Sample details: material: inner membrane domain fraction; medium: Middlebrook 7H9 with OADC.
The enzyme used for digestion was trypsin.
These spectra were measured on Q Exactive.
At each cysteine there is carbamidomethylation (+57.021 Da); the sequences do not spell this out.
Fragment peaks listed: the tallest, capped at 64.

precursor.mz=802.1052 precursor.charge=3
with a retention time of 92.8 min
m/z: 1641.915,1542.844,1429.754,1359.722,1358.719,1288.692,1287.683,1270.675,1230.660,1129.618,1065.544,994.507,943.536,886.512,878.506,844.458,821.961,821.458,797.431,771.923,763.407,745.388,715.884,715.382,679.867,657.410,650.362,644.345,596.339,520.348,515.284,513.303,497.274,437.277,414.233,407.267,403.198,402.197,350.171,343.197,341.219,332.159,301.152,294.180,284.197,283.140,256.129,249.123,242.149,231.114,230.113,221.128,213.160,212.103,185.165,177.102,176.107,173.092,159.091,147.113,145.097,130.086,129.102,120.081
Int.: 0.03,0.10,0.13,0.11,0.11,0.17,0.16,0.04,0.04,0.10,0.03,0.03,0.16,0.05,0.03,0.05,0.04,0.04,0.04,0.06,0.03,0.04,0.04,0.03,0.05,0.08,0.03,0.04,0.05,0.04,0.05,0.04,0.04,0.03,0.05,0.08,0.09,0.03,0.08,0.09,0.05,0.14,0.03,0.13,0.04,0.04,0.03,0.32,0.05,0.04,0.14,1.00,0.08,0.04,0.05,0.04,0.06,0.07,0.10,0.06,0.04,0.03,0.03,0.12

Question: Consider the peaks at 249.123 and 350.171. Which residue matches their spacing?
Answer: With a residue mass of 101.048, threonine (T) matches the gap of 101.048.

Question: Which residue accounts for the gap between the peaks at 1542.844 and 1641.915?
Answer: Here the gap is 99.071, a match for valine (V) with its residue mass of 99.068.

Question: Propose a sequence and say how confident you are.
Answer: TFTATQLVLAAGTWGTQHLLFK - 99%

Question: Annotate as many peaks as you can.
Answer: imm(F) at 120.081 | y1-H2O at 129.102 | y1-NH3 at 130.086 | int. TA-CO at 145.097 | y1 at 147.113 | imm(W) at 159.091 | int. TA at 173.092 | int. LV-CO at 185.165 | int. TQ-H2O at 212.103 | int. LV at 213.160 | a2 at 221.128 | int. TQ at 230.113 | b2-H2O at 231.114 | int. QL at 242.149 | b2 at 249.123 | int. ATQ-H2O at 283.140 | int. VLA at 284.197 | y2 at 294.180 | int. ATQ at 301.152 | b3-H2O at 332.159 | int. QLV at 341.219 | int. TQL at 343.197 | b3 at 350.171 | int. TATQ at 402.197 | b4-H2O at 403.198 | y3 at 407.267 | int. ATQL at 414.233 | y4 at 520.348 | y11^2+ at 644.345 | y5 at 657.410 | y12^2+ at 679.867 | y13^2+ at 715.382 | y13^2+ isotope at 715.884 | b7-H2O at 745.388 | b7 at 763.407 | y14^2+ at 771.923 | y15^2+ at 821.458 | y15^2+ isotope at 821.961 | b8-H2O at 844.458 | y7 at 886.512 | y8 at 943.536 | y9 at 1129.618 | y10 at 1230.660 | y11 at 1287.683 | y11 isotope at 1288.692 | y12 at 1358.719 | y12 isotope at 1359.722 | y13 at 1429.754 | y14 at 1542.844 | y15 at 1641.915

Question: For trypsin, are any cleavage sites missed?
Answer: None present.

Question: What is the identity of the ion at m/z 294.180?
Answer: What appears at m/z 294.180 is y2, namely the last 2 residues (FK), charge 1+.

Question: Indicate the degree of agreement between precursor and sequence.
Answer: Taking 802.1056 as the calculated m/z, the error equals -0.5 ppm.

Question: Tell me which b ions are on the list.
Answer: b2, b3 and b7.